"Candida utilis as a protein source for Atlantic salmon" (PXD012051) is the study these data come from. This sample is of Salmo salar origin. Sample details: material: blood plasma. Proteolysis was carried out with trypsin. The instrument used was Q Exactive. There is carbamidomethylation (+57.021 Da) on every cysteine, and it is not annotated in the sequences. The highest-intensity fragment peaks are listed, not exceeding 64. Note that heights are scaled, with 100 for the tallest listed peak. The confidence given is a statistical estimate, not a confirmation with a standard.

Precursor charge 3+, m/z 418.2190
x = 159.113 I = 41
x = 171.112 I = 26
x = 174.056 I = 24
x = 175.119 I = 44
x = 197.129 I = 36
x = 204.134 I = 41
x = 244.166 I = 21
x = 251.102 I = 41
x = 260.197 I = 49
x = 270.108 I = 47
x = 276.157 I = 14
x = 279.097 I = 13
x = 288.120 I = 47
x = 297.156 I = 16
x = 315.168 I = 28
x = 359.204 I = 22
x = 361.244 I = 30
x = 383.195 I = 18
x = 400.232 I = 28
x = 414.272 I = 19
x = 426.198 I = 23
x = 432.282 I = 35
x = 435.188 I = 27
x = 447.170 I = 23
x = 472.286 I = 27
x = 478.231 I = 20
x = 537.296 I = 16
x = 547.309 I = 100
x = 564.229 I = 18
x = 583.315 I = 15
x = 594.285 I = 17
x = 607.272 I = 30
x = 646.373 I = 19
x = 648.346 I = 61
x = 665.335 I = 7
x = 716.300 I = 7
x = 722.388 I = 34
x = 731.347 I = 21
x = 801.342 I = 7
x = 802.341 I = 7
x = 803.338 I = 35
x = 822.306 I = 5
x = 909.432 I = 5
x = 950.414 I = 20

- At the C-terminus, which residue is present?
  The residue is lysine (K).

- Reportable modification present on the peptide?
  No modifications to list.

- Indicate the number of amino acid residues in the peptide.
  The peptide is 11 residues long.

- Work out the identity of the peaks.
  m/z 260.20: y2
m/z 270.11: int. DAT-H2O
m/z 288.12: int. DAT
m/z 297.16: b3-H2O
m/z 315.17: b3
m/z 361.24: y3
m/z 414.27: y4-H2O
m/z 432.28: y4
m/z 478.23: b4
m/z 547.31: y5
m/z 607.27: b5
m/z 646.37: y6

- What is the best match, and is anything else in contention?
  - AKDYEVDATIK - 99%